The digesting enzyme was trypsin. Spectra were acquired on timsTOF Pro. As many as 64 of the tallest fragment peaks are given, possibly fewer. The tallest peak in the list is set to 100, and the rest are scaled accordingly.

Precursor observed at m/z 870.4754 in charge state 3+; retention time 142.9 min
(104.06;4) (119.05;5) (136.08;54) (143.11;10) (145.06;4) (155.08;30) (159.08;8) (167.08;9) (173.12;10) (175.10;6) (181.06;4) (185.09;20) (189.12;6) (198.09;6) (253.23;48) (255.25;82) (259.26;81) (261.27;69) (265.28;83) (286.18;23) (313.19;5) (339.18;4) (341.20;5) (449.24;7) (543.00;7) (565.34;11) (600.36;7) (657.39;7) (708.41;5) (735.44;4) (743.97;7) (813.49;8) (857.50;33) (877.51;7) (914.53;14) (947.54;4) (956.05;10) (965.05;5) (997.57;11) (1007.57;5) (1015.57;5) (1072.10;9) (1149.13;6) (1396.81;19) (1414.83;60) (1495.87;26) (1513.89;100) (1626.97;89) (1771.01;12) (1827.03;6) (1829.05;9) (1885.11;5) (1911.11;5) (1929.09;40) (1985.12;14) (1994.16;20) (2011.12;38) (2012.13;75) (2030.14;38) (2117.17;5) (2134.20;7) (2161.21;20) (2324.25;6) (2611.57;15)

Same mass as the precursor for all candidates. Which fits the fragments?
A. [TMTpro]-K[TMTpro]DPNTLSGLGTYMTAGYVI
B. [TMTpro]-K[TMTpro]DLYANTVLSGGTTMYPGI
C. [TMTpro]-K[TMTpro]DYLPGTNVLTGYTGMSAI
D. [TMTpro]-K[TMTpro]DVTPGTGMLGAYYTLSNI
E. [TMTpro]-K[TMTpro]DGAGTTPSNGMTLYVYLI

B, [TMTpro]-K[TMTpro]DLYANTVLSGGTTMYPGI. The number of matched b and y ions is 0 for A, 17 for B, 0 for C, 1 for D and 0 for E.

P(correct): 0.99
Matched peaks: 189.12: y2 +GI; 286.18: y3 +P; 449.24: y4 +Y; 600.36: b5(2+); 657.39: b6(2+) +N; 1414.83: b7 +T; 1513.89: b8 +V; 1626.97: b9 +L; 857.50: b10(2+) +S; 1771.01: b11 +G; 914.53: b12(2+) +G; 1929.09: b13 +T; 965.05: b13(2+); 2030.14: b14 +T; 1015.57: b14(2+); 2161.21: b15 +M; 2324.25: b16 +Y; 1396.81: b7-H2O; 1495.87: b8-H2O; 877.51: b11-NH3(2+); 956.05: b13-H2O(2+); 2012.13: b14-H2O; 1072.10: b15-H2O(2+); 145.06: int(SG); 155.08: int(PG); 104.06: immonium M; 136.08: immonium Y